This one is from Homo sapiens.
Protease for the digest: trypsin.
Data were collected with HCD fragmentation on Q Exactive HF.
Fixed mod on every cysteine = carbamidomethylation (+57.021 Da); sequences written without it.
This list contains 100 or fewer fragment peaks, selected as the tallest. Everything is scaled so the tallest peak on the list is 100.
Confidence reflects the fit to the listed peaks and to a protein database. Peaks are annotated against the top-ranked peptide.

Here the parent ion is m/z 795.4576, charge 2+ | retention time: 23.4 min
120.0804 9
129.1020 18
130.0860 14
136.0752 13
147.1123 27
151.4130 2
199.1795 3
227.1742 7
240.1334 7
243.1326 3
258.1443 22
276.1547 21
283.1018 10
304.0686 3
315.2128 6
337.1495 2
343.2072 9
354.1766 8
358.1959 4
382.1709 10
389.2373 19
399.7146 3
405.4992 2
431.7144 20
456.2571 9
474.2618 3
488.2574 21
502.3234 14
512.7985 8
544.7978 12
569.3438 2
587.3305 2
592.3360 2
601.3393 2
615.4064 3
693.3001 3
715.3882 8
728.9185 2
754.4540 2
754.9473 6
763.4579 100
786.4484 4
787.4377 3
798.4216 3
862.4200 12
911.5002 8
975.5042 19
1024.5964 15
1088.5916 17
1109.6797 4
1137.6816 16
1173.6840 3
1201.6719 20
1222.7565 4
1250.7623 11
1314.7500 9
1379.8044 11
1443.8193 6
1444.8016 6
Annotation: 147.1123 [y1 +K], 276.1547 [y2 +E], 389.2373 [y3 +L], 502.3234 [y4 +L], 615.4064 [y5 +L], 343.2072 [b3 +RSV], 587.3305 [b5 +PF], 715.3882 [b6 +Q], 358.1959 [b6 2+], 862.4200 [b7 +M[Oxidation]], 431.7144 [b7 2+], 975.5042 [b8 +L], 488.2574 [b8 2+], 1088.5916 [b9 +L], 544.7978 [b9 2+], 1201.6719 [b10 +L], 601.3393 [b10 2+], 1314.7500 [b11 +L], 129.1020 [y1-H2O], 130.0860 [y1-NH3], 258.1443 [y2-H2O], 798.4216 [b7-CH4SO], 1024.5964 [b9-CH4SO], 1137.6816 [b10-CH4SO], 592.3360 [b10-H2O 2+], 1250.7623 [b11-CH4SO], 1379.8044 [b12-CH4SO], 315.2128 [a3], 1173.6840 [a10], 763.4579 [prec-CH4SO 2+], 786.4484 [prec-H2O 2+], 199.1795 [internal-LL-CO], 227.1742 [internal-LL], 243.1326 [internal-LE], 120.0804 [Imm-F]
Candidate: RSVPFQM[Oxidation]LLLLEK
How sure: 0.99
PTMs: oxidation on M7
Mass error: -0.3 ppm
Intensity explained: 79%
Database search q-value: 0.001
Protein: Ubl carboxyl-terminal hydrolase 18 (USP18, Q9UMW8)
Protein positions: 97-109
Observed mass: 1588.901 Da
Stretches of unproven order: R1-V3, P4-F5